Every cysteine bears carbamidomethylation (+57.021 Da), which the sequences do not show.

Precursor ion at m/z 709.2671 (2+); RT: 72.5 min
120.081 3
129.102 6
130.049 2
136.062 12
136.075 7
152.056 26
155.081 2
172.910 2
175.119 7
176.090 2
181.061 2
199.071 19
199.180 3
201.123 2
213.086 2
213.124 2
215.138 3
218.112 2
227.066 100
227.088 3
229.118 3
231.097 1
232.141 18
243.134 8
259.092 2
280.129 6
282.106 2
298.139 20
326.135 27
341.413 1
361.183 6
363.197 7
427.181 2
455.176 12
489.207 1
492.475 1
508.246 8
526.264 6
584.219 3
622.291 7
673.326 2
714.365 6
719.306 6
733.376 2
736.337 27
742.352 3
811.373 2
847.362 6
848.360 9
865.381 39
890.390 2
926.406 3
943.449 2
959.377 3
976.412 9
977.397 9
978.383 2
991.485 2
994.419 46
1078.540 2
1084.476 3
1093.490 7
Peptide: [+42.0106]-S[+79.9663]DVEENNFEGR
How sure: almost certain
Modifications: acetylation on the N-terminus and phosphorylation on S1; Formula: C54H81N16O27P; Explained intensity: 67%; Bonds covered: 9 of 10; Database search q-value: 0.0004; Protein match: Transformer-2 protein homolog alpha (TRA2A, Q13595); Protein's organism: Homo sapiens; Measured neutral mass: 1416.520 Da; Order not fixed by the main ion series: S1-D2
Identified fragments: b2-98 (227.066); y8 (994.419); y7 (865.381); b3-98 (326.135); y6 (736.337); y2 (232.141); b4-98 (455.176); y8-17 (977.397); y7-17 (848.360); y8-18 (976.412); y4 (508.246); y5 (622.291); y9 (1093.490); y1 (175.119); y3 (361.183); y6-17 (719.306); y7-18 (847.362); internal VE (229.118); b5-98 (584.219); b8-98 (959.377); imm F (120.081); internal EE (259.092); internal VE-28 (201.123); y8-17^2 (489.207); internal EE-28 (231.097)

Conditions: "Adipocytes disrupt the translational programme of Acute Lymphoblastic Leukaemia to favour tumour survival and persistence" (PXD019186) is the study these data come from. Species of origin: Homo sapiens. Digestion protease: trypsin. MS instrument: Q Exactive | fragmentation: HCD.